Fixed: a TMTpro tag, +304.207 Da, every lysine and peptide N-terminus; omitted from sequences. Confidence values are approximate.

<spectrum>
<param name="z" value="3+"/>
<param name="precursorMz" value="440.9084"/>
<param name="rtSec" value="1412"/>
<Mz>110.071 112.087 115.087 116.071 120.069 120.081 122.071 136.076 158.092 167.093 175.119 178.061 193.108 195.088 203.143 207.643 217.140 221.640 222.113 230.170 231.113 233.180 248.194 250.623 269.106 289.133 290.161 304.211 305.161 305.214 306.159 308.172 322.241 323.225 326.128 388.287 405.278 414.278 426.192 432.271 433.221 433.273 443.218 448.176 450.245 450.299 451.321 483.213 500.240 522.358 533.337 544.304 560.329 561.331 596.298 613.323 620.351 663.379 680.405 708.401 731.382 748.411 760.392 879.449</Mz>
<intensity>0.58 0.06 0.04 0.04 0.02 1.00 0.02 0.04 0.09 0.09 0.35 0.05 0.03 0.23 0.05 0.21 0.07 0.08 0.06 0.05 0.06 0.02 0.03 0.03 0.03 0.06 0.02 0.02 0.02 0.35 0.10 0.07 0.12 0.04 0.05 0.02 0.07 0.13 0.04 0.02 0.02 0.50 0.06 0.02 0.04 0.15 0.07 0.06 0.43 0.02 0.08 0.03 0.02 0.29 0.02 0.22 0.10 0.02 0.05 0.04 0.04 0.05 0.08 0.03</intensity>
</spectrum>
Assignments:
mz,ion
175.119,y1
306.159,y2
443.218,y3
222.113,y3++
500.240,y4
250.623,y4++
613.323,y5
760.392,y6
433.273,b1
561.331,b2
708.401,b3
158.092,y1-NH3
289.133,y2-NH3
426.192,y3-NH3
483.213,y4-NH3
596.298,y5-NH3
544.304,b2-NH3
405.278,a1
533.337,a2
680.405,a3
167.093,GH-CO internal
195.088,GH internal
269.106,HM internal
308.172,LGH internal
326.128,GHM internal
110.071,imm(H)
112.087,imm(R-NH3)
120.081,imm(F)
305.214,tag ion
Possible identities:
- QQFLGHMR (0.99)
Modified residues: only the fixed ones | Elemental formula: C52[13C]7H94N16[15N]2O14S | Precursor mass error: -4.5 ppm | Explained intensity: 74% | Backbone bonds with an ion: 7 of 7 | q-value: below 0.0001 | Source protein: Aspartyl/asparaginyl beta-hydroxylase (ASPH, Q12797) | Residues: 430-437 | Organism: Homo sapiens | Observed mass: 1319.703 Da

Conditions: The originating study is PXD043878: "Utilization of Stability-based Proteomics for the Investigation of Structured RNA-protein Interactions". The sample derives from Homo sapiens. The sample: strain: LNCaP; material: nuclear lysate. For digestion, trypsin was used. Precursors were fragmented using HCD; instrument: Orbitrap Exploris 480.